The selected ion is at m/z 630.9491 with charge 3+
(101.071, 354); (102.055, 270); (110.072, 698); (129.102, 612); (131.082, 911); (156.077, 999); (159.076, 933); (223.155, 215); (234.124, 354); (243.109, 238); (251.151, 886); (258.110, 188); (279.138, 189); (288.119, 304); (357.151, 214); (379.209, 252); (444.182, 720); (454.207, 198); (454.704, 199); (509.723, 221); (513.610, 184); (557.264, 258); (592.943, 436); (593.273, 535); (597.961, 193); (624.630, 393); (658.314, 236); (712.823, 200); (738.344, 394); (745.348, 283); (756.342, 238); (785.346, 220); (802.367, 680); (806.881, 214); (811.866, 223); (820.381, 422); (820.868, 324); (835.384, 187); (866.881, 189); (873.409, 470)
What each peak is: y1 = 156.077 | y2 = 243.109 | y3 = 357.151 | y4 = 444.182 | y5 = 557.264 | y5++ = 279.138 | y6 = 658.314 | y7 = 745.348 | y8 = 802.367 | y9 = 873.409 | y14++ = 738.344 | y16++ = 866.881 | b2 = 159.076 | b3 = 288.119 | b9++ = 509.723 | y8-NH3 = 785.346 | a2 = 131.082 | internal-EQ = 258.110 | immonium Q = 101.071 | immonium E = 102.055 | immonium H = 110.072
Leading candidate: SAEQNRM(ox)GQAGSTISNSH
Reliability: near certain, 99%
Mass error: -1.7 ppm; Bond coverage: 12 of 17; Protein match: Gap junction alpha-1 protein (GJA1, P17302); Residues: 314-331; Species: Homo sapiens; Stretches of unproven order: S1-A2, N5-Q9

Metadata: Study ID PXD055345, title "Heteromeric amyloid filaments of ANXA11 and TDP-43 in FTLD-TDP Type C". Origin (species): Homo sapiens. Proteolysis: chymotrypsin. Mass spectrometer Q Exactive Plus, fragmentation HCD.